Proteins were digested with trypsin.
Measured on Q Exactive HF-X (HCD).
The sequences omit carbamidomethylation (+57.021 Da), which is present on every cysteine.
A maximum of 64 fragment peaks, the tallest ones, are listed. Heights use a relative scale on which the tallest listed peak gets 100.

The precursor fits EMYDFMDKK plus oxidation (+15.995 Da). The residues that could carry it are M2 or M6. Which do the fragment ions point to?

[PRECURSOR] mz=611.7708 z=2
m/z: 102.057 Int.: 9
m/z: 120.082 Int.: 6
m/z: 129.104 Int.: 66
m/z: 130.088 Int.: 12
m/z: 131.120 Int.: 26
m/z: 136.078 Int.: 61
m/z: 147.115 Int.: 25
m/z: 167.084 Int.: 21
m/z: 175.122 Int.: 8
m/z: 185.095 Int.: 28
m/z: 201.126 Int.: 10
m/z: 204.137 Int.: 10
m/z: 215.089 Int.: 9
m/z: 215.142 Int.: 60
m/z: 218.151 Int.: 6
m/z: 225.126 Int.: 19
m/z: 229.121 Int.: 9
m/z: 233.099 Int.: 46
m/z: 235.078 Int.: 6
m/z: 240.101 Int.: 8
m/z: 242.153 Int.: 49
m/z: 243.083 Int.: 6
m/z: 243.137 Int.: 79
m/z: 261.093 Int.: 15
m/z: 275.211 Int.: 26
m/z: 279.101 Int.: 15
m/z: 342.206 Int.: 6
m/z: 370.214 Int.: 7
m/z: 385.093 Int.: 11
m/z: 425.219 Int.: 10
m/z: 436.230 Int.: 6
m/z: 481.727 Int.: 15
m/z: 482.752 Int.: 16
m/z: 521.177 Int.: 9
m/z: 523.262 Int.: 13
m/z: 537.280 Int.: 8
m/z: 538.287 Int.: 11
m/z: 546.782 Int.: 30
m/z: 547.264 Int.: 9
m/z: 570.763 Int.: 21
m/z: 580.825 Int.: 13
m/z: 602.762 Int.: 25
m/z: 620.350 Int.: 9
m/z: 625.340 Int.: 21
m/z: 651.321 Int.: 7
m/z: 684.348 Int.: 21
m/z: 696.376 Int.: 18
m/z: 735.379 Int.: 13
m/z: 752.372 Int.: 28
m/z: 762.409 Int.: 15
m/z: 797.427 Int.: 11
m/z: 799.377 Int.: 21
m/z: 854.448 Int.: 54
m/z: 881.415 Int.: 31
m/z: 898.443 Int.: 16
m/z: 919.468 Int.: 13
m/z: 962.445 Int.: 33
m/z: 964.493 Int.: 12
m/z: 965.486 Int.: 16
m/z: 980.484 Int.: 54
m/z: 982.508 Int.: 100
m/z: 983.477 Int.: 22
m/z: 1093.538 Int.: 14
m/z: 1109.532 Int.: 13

The ions y5+ at 684.348, y6+ at 799.377 and y7+ at 962.445 fit M6 and not M2. It is on M6, making the peptide EMYDFM(ox)DKK.

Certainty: 99%
Assigned peaks:
147.115	y1+
275.211	y2+
537.280	y4+
684.348	y5+
799.377	y6+
962.445	y7+
481.727	y7++
261.093	b2+
129.104	y1-H2O+
130.088	y1-NH3+
620.350	y5-CH4SO+
735.379	y6-CH4SO+
898.443	y7-CH4SO+
243.083	b2-H2O+
521.177	b4-H2O+
102.057	a1+
233.099	a2+
602.762	prec-H2O++
120.082	imm(F)
136.078	imm(Y)
Looks chimeric with: IEVETQSTMGK [z=2] - y2+ 204.137, b2+ 243.137, b3+ 342.206, y4+ 436.230, y5+ 523.262, y6+ 651.321, y7+ 752.372, y8+ 881.415, y9+ 980.484, y10+ 1109.532